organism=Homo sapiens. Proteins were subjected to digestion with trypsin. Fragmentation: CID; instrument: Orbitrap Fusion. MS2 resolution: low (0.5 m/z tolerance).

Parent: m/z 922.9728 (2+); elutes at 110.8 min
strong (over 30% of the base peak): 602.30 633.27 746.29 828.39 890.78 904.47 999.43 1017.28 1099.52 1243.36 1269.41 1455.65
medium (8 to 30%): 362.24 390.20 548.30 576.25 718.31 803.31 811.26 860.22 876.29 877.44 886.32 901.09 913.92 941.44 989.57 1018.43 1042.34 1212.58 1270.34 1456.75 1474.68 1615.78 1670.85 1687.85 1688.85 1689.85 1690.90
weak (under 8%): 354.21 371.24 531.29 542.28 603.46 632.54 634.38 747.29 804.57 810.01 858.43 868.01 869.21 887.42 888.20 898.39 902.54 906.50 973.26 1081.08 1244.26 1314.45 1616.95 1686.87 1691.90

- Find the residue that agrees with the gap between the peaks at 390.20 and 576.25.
  The match is tryptophan (W): gap 186.05, residue mass 186.08.

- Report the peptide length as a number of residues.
  The peptide is 14 residues long.

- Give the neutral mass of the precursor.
  Neutral mass = 2 × (m/z − 1.00728) = 1843.931 Da.

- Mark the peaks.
  371.24 (y3 +PVR); 531.29 (y4 +C[+57.0215]); 602.30 (y5 +A); 828.39 (y7 +PE); 941.44 (y8 +I); 1042.34 (y9 +T); 1099.52 (y10 +G); 1212.58 (y11 +I); 1269.41 (y12 +G); 1455.65 (y13 +W); 390.20 (b1 +[+229.1629]-C[+57.0215]); 576.25 (b2 +W); 633.27 (b3 +G); 746.29 (b4 +I); 803.31 (b5 +G); 904.47 (b6 +T); 1474.68 (b11); 1670.85 (b13 +PV); 354.21 (y3-NH3); 811.26 (y7-NH3); 886.32 (b6-H2O); 999.43 (b7-H2O); 362.24 (a1); 548.30 (a2); 718.31 (a4); 913.92 (p-H2O++); 603.46 (y5 isotope); 634.38 (b3 isotope); 747.29 (b4 isotope); 1270.34 (y12 isotope); 1456.75 (y13 isotope)

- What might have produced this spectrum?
  - [+229.1629]-C[+57.0215]WGIGTIPEAC[+57.0215]PVR	99%